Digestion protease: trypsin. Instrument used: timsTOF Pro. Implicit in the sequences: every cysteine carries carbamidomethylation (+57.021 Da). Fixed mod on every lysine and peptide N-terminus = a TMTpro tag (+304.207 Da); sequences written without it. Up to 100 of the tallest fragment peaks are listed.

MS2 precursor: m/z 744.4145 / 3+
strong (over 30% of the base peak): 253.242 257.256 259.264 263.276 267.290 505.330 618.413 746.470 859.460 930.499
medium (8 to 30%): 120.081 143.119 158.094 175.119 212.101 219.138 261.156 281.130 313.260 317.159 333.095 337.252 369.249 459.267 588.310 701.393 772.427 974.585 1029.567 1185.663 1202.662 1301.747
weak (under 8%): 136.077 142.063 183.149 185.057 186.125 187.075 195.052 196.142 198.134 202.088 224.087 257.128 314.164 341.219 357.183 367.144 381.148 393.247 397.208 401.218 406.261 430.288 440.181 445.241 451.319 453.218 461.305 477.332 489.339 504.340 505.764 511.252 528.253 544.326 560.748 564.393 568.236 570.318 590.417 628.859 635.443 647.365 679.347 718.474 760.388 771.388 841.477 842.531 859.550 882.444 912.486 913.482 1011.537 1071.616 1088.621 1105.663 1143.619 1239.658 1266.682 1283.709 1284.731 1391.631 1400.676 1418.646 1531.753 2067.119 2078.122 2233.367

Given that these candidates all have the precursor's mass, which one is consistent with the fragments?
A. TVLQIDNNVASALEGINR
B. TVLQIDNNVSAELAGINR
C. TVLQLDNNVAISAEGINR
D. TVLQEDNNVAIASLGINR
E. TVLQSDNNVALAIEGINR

Option A: TVLQIDNNVASALEGINR. b and y ions that find a matching peak: 19 for A, 16 for B, 17 for C, 7 for D and 11 for E.

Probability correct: 99%
Matched peaks:
  158.094 y1-NH3
  175.119 y1
  341.219 VLQ internal
  406.261 b1
  459.267 y4
  477.332 a2
  505.330 b2
  588.310 y5
  590.417 a3
  618.413 b3
  701.393 y6
  718.474 a4
  746.470 b4
  772.427 y7
  842.531 b5-NH3
  859.460 y8
  859.550 b5
  912.486 y9-H2O
  913.482 y17 2+
  930.499 y9
  974.585 b6
  1029.567 y10
  1088.621 b7
  1143.619 y11
  1202.662 b8
  1239.658 y12-H2O
  1283.709 b9-H2O
  1301.747 b9